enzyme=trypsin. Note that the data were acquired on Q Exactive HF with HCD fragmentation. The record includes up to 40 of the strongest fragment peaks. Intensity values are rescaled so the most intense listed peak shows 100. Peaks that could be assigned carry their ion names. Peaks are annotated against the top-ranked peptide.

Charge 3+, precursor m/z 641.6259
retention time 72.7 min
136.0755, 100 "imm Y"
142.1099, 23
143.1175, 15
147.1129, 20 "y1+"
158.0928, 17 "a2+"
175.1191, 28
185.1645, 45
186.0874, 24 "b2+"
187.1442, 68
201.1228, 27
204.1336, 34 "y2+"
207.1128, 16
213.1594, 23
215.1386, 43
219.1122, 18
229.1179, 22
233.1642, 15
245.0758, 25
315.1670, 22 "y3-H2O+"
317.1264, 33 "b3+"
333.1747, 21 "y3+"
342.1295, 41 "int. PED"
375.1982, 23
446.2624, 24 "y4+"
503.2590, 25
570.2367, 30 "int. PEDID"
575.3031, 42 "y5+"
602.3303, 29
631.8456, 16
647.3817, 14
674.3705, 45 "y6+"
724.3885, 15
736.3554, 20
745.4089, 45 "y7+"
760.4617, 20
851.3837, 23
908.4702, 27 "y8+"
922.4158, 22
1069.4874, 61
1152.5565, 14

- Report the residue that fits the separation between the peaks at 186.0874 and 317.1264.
  The match is methionine (M): gap 131.0390, residue mass 131.0405.

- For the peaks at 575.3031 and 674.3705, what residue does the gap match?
  The interval measures 99.0674 and matches valine (V), residue mass 99.0684.

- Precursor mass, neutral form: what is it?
  Multiplying (m/z − 1.00728) by 3 gives a neutral mass of 1921.856 Da.

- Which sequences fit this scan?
  NAMPEDIDEYAVEIEGK [almost certain, 99%]

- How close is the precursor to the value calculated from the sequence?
  Compared with the calculated m/z (641.6278), the error amounts to -2.9 ppm.

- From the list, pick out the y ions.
  y1, y2, y3, y4, y5, y6, y7 and y8.

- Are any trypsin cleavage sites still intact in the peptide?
  No, none.